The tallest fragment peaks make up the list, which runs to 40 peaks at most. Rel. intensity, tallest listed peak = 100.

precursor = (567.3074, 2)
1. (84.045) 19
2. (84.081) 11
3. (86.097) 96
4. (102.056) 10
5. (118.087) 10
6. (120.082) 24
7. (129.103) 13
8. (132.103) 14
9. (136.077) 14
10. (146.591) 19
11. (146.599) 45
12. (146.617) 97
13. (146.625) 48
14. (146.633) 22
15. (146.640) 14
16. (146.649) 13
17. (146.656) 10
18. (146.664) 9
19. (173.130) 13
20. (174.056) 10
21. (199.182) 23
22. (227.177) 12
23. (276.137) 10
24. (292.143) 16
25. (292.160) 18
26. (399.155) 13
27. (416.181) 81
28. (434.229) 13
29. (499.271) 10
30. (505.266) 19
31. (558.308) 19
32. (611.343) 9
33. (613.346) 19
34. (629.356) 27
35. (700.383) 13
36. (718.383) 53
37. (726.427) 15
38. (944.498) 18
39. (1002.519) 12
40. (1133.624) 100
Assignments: 84.045 imm(E-H2O); 86.097 imm(L/I); 102.056 imm(E); 132.103 y1; 199.182 a2; 227.177 b2; 434.229 y4; 505.266 y5; 558.308 p-H2O++; 611.343 b6-H2O; 629.356 b6; 1002.519 b10
Call: LLSESVASSQL - 90%
Mods: none | Chemical formula: C48H84N12O19 | Calculated mass: 1132.5976 Da | Mass error: +2.4 ppm | Share of listed intensity explained: 27% | Bonds covered: 4 of 10 | From protein: AN1-type zinc finger protein 6 (ZFAND6, Q6FIF0) | Organism: Homo sapiens | Measured neutral mass: 1132.600 Da | Order not fixed by the main ion series: S3-V6, S8-Q10

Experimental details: Source species: Homo sapiens. The sample: run type: fraction series; strain: SK-N-MC expressing HLA-A*02:01; material: cells; health: Ewing sarcoma; treatment: untreated; extract: HLA class I peptides (bb7.2 immunoprecipitation); fraction: 8. Which protease was used? None; the peptides were measured undigested. Source instrument: Orbitrap Fusion.